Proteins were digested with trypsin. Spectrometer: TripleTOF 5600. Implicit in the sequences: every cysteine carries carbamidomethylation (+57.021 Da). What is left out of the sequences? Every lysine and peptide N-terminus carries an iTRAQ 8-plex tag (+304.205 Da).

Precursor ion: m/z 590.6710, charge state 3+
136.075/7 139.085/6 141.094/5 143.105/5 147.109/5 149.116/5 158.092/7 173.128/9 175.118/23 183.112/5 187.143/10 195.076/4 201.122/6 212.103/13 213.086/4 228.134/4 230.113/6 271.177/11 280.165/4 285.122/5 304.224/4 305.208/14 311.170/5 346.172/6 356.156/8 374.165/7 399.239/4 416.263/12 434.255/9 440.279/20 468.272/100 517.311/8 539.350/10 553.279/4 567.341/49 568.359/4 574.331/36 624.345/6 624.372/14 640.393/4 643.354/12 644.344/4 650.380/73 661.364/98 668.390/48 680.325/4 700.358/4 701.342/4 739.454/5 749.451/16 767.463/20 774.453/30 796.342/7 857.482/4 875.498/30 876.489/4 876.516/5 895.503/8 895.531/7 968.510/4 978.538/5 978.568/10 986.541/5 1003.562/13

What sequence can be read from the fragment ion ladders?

The neutral mass of the precursor (m/z 590.6710, 3+) is 1768.991 Da.

Series: y; read from: C-terminus; start: water plus a proton (19.018):
y1 175.118: +156.100 = R
y 416.263: +241.145 = perhaps L/I + Q (order unknown)
y 517.311: +101.048 = T
y 574.331: +57.020 = G
y 661.364: +87.033 = S
y 774.453: +113.089 = L/I
y 875.498: +101.045 = T
y 1003.562: +128.064 = Q
Last y -> MH+ (whole peptide): 766.44 = an unresolved gap

b series, read from the N-terminus, beginning at a proton (1.007):
b1 468.272: +467.265 = Y with the terminal +304.21
b2 567.341: +99.069 = V
b3 668.390: +101.049 = T
b4 767.463: +99.073 = V
b5 895.531: +128.068 = Q

The steps fix YVTVQTLSGT<241.145>R, where a mass stands for residues that they leave open. I and L are not distinguished.

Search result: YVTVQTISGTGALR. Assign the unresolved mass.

Gap 241.145 -> GAL (241.143)
Its calculated mass is 1768.999 Da, and the precursor gives 1768.991.

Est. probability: 0.99
Fragment matches: y1 175.118, y4 416.263, y5 517.311, y6 574.331, y7 661.364, y8 774.453, y9 875.498, y10 1003.562, b1 468.272, b2 567.341, b3 668.390, b4 767.463, b5 895.531, y1-NH3 158.092, y2-NH3 271.177, y4-NH3 399.239, y7-H2O 643.354, y7-NH3 644.344, y9-H2O 857.482, y10-NH3 986.541, b3-H2O 650.380, b4-H2O 749.451, b6-H2O 978.568, a1 440.279, a2 539.350, a3 640.393, int VT-CO 173.128, int VT-H2O 183.112, int VT 201.122, int QT-H2O 212.103, int VQ 228.134, int QT 230.113, immonium Y 136.075